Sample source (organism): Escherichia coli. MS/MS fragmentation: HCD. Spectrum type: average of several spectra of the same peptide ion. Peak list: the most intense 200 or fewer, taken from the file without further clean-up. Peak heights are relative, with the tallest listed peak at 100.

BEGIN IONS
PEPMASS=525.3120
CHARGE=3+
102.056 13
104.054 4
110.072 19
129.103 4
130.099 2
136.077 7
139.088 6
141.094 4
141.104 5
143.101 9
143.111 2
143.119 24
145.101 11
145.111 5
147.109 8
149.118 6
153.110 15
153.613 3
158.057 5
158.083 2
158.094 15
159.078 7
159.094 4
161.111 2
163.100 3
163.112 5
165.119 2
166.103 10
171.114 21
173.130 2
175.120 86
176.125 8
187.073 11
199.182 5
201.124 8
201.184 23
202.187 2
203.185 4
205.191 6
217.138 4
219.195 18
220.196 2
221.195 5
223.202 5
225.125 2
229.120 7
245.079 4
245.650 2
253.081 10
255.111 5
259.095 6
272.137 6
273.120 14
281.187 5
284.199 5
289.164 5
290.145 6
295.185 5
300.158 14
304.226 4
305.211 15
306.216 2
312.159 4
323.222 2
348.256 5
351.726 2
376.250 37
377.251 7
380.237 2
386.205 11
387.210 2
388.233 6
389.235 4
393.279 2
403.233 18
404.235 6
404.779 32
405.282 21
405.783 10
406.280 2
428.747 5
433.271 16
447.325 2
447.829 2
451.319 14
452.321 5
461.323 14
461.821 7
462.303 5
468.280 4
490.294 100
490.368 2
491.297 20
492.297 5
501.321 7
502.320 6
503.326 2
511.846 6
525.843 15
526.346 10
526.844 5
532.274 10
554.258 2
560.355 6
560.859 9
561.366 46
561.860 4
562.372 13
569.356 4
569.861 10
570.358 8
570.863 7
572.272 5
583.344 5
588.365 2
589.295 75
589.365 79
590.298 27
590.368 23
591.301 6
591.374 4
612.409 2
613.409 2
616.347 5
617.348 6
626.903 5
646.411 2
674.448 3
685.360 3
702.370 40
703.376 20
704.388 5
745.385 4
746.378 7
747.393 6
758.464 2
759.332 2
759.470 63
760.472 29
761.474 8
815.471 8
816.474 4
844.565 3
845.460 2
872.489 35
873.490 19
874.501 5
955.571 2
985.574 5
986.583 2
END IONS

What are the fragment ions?
  102.06 E immonium
  143.12 internal IG-28
  158.09 y1-17
  159.08 internal GE-28
  159.09 y1-17 isotope
  171.11 internal IG
  175.12 y1
  176.13 y1 isotope
  187.07 internal GE
  201.12 internal LD-28
  229.12 internal LD
  272.14 y2-18
  273.12 y2-17
  284.20 internal IGI
  290.15 y2
  300.16 internal LGE
  305.21 whole tag
  306.22 whole tag isotope
  348.26 a1
  376.25 b1
  377.25 b1 isotope
  386.21 y3-17
  387.21 y3-17 isotope
  403.23 y3
  404.24 y3 isotope
  433.27 b2
  462.30 a3
  490.29 b3
  491.30 b3 isotope
  492.30 b3 2nd isotope
  532.27 y4
  561.37 a4
  562.37 a4 isotope
  572.27 y5-17
  589.30 y5
  589.37 b4
  590.30 y5 isotope
  590.37 b4 isotope
  591.30 y5 2nd isotope
  591.37 b4 2nd isotope
  685.36 y6-17
  702.37 y6
  703.38 y6 isotope
  704.39 y6 2nd isotope
  759.47 b6
  760.47 b6 isotope
  761.47 b6 2nd isotope
  815.47 y7
  816.47 y7 isotope
  872.49 y8
  873.49 y8 isotope
  874.50 y8 2nd isotope
  985.57 y9
  986.58 y9 isotope

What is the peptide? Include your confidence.
(+304.21)-AGGVIGILGELDR [high]